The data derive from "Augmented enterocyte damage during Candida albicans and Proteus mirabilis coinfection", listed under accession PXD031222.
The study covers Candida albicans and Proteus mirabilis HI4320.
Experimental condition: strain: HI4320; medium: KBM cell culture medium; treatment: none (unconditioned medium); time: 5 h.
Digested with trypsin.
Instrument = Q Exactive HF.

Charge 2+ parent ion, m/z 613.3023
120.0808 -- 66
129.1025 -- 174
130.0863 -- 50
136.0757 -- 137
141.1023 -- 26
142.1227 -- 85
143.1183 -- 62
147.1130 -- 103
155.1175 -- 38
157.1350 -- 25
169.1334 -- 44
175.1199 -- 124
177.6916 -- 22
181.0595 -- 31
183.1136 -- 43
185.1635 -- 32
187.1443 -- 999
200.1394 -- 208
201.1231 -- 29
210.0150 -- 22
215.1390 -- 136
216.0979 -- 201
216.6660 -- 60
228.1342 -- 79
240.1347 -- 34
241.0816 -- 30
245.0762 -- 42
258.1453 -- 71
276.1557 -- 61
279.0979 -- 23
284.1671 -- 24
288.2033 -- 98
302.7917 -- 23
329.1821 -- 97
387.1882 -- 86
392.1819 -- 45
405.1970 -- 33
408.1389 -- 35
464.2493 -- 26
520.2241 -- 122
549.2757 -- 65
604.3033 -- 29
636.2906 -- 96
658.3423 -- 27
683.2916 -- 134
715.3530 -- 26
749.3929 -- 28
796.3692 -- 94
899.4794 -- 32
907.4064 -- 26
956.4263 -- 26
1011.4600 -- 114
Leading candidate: TISQLYDEEK [firm]
Molecular formula: C53H84N12O21 | Calculated monoisotopic mass: 1224.5874 Da | Precursor mass error: +2.2 ppm | Intensity explained: 66% | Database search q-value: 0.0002 | Protein's organism: Proteus mirabilis | Residues the ladder does not order: T1-I2, S3-Q4
What each peak is: 129.10 [y1-H2O], 130.09 [y1-NH3], 136.08 [imm(Y)], 147.11 [y1], 183.11 [int. IS-H2O], 187.14 [a2], 201.12 [int. IS], 215.14 [b2], 216.10 [int. SQ], 245.08 [int. DE], 258.15 [y2-H2O], 276.16 [y2], 279.10 [int. YD], 329.18 [int. ISQ], 387.19 [y3-H2O], 392.18 [int. LYD], 405.20 [y3], 408.14 [int. YDE], 520.22 [y4], 604.30 [precursor-H2O++], 683.29 [y5], 796.37 [y6], 907.41 [y7-NH3], 1011.46 [y8]